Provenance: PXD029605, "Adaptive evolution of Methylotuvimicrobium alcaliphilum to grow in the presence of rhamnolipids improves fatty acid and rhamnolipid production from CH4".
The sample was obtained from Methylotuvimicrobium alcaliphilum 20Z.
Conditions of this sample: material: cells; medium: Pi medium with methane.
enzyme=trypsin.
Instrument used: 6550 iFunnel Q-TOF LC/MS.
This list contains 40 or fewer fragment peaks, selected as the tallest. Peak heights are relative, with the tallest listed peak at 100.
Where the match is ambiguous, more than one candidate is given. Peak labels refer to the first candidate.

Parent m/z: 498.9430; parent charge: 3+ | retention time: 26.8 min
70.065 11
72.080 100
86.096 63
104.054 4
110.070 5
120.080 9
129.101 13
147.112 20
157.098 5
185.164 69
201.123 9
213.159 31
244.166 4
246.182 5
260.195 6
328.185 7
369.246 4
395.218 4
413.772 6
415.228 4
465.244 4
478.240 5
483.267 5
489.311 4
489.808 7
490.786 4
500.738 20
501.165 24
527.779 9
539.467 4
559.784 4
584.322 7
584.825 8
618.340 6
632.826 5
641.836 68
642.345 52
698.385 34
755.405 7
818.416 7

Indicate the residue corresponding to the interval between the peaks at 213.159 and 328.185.
The residue matching the gap of 115.026 is aspartate (D), residue mass 115.027.

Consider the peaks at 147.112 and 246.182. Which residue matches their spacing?
Gap: 99.070 | Match: valine (V) | Residue mass: 99.068

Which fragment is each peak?
72.08 Imm-V | 86.10 Imm-L/I | 110.07 Imm-H | 129.10 y1-H2O | 147.11 y1 | 185.16 a2 | 213.16 b2 | 246.18 y2 | 328.19 b3 | 465.24 int. DIVH | 478.24 y9(2+) | 527.78 y10(2+) | 584.32 y11(2+) | 584.83 y11(2+) 13C | 632.83 y12-H2O(2+) | 641.84 y12(2+) | 698.39 y13(2+) | 818.42 y8

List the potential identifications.
VLDIVHSGEIGEVK
Confidence in the match: 99%

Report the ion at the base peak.
The peak at m/z 72.080 belongs to Imm-V, i.e. the immonium ion of valine.

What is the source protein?
Oxidoreductase domain protein (MEALZ_1134, G4SU02), residues 141 to 154.

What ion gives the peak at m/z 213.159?
The identity of the m/z 213.159 peak is b2: the first 2 residues (VL), charge 1+.